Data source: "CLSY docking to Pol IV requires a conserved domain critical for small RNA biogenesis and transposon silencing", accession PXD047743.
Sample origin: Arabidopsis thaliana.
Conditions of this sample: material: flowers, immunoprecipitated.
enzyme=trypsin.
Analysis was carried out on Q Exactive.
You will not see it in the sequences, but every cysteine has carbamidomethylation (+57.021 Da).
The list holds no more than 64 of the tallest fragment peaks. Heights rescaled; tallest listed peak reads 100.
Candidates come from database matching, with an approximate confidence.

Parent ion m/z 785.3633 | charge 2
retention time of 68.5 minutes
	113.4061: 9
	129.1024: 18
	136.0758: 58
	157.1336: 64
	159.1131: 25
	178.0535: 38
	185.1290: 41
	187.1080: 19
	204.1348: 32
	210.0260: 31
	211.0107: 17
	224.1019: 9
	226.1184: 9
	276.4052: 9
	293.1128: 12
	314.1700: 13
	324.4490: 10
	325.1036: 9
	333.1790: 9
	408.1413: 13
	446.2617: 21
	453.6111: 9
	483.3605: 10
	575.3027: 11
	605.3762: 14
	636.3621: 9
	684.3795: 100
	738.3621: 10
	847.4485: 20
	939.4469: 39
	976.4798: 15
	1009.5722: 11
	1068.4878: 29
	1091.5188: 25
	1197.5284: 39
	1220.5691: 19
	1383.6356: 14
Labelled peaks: {"y6": 684.3795, "y7 +Y": 847.4485, "y8 +E": 976.4798, "y9 +D": 1091.5188, "y10 +E": 1220.5691, "y11 +Y": 1383.6356, "b2 +SV": 187.1080, "a2": 159.1131, "internal YED": 408.1413, "imm Y": 136.0758}
Candidates, best first:
#1 SVYEDEYPQGQVR - 99%
PTMs: none
Theoretical neutral mass: 1568.7107 Da
Share of listed intensity explained: 37%
Backbone bonds with an ion: 6 of 12
Residues whose order the peaks leave open: S1-V2, P8-R13